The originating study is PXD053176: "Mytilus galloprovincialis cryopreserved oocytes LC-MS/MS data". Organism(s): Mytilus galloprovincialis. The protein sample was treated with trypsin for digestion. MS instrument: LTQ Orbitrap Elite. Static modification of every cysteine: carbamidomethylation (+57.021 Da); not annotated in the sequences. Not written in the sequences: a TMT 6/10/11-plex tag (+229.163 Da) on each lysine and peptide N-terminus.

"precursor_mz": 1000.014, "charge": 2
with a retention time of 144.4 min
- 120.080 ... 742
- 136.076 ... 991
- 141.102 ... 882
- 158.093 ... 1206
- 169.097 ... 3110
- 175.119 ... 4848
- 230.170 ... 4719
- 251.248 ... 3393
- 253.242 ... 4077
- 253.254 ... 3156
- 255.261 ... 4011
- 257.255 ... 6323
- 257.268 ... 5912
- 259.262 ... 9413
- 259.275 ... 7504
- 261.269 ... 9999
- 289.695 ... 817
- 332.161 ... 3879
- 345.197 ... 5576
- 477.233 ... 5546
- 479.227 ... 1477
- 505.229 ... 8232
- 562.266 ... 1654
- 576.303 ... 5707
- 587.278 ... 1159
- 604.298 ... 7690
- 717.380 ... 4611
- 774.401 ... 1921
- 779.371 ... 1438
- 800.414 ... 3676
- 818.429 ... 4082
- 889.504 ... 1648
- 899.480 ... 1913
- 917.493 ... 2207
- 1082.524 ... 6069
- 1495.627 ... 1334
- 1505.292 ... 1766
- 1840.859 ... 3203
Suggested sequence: DCVITVPAYFTQAER
How sure: 99%
Alternatives: nothing close
Modified residues: only the fixed ones | Calculated monoisotopic mass: 1998.0084 Da | Matched intensity: 55% | Backbone bonds with an ion: 7 of 14 | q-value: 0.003 | Taxon: Mytilus galloprovincialis | Stretches of unproven order: P7-E14
Peak assignments: 505.229 is b2 | 604.298 is b3 | 1082.524 is y9 | 576.303 is a3 | 345.197 is b1 | 477.233 is a2 | 175.119 is y1 | 230.170 is cleaved tag | 717.380 is b4 | 818.429 is b5 | 332.161 is int(PAY) | 800.414 is b5-H2O | 169.097 is int(PA) | 917.493 is b6 | 899.480 is b6-H2O | 889.504 is a6 | 479.227 is int(PAYF) | 158.093 is y1-NH3 | 587.278 is y5-NH3 | 136.076 is Y immonium | 141.102 is int(PA-CO) | 120.080 is F immonium